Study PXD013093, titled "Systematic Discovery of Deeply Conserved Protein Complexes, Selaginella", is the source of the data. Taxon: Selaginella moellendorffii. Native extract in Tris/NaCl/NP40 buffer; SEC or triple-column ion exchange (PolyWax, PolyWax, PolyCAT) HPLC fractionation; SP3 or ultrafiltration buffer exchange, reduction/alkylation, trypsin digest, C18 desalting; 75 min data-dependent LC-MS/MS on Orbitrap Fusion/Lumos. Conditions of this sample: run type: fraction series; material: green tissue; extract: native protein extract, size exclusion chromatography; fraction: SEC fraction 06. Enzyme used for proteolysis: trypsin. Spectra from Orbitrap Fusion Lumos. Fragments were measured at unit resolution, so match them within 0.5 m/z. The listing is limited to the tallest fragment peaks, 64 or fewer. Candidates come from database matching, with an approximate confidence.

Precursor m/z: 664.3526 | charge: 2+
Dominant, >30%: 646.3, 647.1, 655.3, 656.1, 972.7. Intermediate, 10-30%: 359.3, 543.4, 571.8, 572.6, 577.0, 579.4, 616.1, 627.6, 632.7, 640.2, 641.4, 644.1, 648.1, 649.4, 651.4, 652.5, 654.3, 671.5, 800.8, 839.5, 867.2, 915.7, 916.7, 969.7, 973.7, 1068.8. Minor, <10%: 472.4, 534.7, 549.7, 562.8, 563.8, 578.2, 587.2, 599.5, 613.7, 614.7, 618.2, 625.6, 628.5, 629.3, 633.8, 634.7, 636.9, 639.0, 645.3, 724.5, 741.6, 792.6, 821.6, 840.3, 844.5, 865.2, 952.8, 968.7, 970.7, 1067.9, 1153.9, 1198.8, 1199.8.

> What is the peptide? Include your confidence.
ANGLGDEGAAILAR
Posterior probability: 99%

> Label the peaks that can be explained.
y3 (359.3); y4 (472.4); y5 (543.4); y6 (614.7); precursor-H2O 2+ (655.3); y7 (671.5); y8 (800.8); b10-NH3 (839.5); y9 (915.7); y9 13C (916.7); b11 (969.7); b11 13C (970.7); y10 (972.7); y10 13C (973.7); b13 (1153.9)

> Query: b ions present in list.
b11 and b13.

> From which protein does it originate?
WPP domain-containing protein (SELMODRAFT_93050, D8RF61), residues 385 to 398 (other genes whose proteins hold it: 1).

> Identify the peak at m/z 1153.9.
At m/z 1153.9 the ion is b13, which denotes the first 13 residues (ANGLGDEGAAILA), charge 1+.

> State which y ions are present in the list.
y3, y4, y5, y6, y7, y8, y9 and y10.